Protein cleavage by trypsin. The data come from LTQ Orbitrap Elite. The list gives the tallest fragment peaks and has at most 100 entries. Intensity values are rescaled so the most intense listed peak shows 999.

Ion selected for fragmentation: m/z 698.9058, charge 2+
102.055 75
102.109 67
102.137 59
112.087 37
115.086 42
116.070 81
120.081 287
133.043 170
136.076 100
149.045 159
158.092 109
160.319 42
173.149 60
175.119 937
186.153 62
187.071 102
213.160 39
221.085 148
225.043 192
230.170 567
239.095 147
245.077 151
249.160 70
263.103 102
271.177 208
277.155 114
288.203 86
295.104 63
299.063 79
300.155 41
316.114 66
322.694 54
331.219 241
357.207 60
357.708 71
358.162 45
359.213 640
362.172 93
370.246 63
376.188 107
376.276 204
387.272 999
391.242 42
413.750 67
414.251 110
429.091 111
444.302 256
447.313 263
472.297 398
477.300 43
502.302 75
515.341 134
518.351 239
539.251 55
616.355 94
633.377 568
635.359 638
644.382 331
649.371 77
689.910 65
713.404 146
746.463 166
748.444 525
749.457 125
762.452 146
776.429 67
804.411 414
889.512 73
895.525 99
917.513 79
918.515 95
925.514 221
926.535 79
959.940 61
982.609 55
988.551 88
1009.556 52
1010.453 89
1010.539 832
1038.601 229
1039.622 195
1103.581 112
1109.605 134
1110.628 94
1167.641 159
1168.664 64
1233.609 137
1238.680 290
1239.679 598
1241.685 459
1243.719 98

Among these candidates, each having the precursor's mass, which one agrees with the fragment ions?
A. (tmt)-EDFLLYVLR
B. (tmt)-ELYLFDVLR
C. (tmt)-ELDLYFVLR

Answer: B ((tmt)-ELYLFDVLR). The b and y ions that match come to 7 for A, 14 for B and 9 for C.

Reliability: 0.99
Peak assignments: 175.12 y1, 288.20 y2, 387.27 y3, 502.30 y4, 649.37 y5, 762.45 y6, 925.51 y7, 1038.60 y8, 359.21 b1, 472.30 b2, 635.36 b3, 748.44 b4, 1010.54 b6, 1109.61 b7, 158.09 y1-17, 271.18 y2-17, 370.25 y3-17, 331.22 a1, 444.30 a2, 213.16 int VL, 249.16 int LY-28, 263.10 int FD, 277.16 int LY, 362.17 int FDV, 376.19 int LFD, 539.25 int YLFD, 102.06 E immonium, 112.09 R-17 immonium, 120.08 F immonium, 136.08 Y immonium, 230.17 intact tag